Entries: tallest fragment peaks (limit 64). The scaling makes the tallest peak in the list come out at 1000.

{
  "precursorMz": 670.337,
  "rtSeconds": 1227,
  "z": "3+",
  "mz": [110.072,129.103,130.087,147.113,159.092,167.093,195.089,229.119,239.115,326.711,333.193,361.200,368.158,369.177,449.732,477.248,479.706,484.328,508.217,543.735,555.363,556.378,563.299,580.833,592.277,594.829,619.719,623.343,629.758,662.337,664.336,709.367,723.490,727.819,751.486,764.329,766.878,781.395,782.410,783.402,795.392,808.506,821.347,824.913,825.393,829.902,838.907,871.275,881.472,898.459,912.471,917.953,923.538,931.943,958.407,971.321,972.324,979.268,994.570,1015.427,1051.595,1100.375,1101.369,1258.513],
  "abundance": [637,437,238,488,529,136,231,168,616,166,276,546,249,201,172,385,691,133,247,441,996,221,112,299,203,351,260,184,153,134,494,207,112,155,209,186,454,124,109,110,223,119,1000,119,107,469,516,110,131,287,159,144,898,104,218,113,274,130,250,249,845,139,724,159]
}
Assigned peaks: 147.11 = y1 +K, 333.19 = y2 +W, 477.25 = y4 +GS, 592.28 = y5 +D, 764.33 = y7 +GD, 821.35 = y8 +G, 958.41 = y9 +H, 479.71 = y9(2+), 1015.43 = y10 +G, 508.22 = y10(2+), 543.74 = y11(2+) +A, 1258.51 = y13 +GD, 629.76 = y13(2+), 727.82 = y15(2+) +PV, 484.33 = b4, 555.36 = b5 +A, 326.71 = b6(2+) +P, 751.49 = b7 +V, 808.51 = b8 +G, 923.54 = b9 +D, 994.57 = b10 +A, 1051.60 = b11 +G, 594.83 = b12(2+) +H, 623.34 = b13(2+) +G, 709.37 = b15(2+) +GD, 766.88 = b16(2+) +D, 795.39 = b17(2+) +G, 838.91 = b18(2+) +S, 931.94 = b19(2+) +W, 129.10 = y1-H2O, 130.09 = y1-NH3, 917.95 = y19-H2O(2+), 829.90 = b18-H2O(2+), 723.49 = a7, 664.34 = precursor-H2O(3+), 167.09 = int GH-CO, 195.09 = int GH, 369.18 = int PVGD, 110.07 = imm H, 159.09 = imm W
Proposed peptide: RITLAPVGDAGHGGDDGSWK
Probability: 0.99
Could also be: nothing close
Mods: none | From protein: Ribosomal protein S1, putative (DVU_1469, Q72C15) | Measured neutral mass: 2007.989 Da

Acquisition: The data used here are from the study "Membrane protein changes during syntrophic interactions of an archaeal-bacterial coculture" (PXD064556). The study covers Nitratidesulfovibrio vulgaris str. Hildenborough and Methanococcus maripaludis S2. The sample: material: whole cells; medium: CCMA medium, anaerobic, 37 °C; time: stationary phase. Proteins were digested with trypsin. Peptides were fragmented with HCD and the spectra were recorded on Orbitrap Exploris 480.